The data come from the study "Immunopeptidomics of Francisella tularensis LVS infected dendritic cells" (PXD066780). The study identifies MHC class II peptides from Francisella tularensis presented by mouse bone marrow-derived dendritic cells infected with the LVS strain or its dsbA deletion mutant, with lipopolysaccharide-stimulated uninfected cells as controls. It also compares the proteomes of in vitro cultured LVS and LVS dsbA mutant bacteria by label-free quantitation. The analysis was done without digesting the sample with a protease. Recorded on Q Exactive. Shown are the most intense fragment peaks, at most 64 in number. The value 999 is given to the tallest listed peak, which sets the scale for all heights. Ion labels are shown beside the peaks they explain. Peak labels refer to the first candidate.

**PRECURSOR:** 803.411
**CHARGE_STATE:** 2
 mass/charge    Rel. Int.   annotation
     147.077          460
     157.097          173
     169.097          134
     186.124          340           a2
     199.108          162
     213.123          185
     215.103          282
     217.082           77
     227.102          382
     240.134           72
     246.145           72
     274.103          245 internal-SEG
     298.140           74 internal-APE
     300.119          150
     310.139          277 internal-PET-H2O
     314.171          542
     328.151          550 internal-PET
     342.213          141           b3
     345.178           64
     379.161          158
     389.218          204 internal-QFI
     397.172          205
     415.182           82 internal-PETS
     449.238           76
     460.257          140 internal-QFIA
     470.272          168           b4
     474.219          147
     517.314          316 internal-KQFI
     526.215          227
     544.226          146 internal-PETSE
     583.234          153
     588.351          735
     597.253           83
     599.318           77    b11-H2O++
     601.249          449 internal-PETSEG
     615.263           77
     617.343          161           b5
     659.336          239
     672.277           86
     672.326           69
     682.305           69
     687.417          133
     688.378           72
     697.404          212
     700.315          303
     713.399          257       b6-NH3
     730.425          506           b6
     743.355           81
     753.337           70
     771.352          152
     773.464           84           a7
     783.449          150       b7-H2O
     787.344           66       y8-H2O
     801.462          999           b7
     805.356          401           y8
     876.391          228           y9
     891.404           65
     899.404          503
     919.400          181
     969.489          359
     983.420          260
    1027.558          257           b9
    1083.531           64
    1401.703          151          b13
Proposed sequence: NVKQFIAPETSEGVS - almost certain
Elemental formula: C70H112N18O25 | Bond coverage: 7 of 14 | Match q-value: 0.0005 | Organism: Mus musculus | Order taken from the database: N1-K3, P8-E9, T10-G13, V14-S15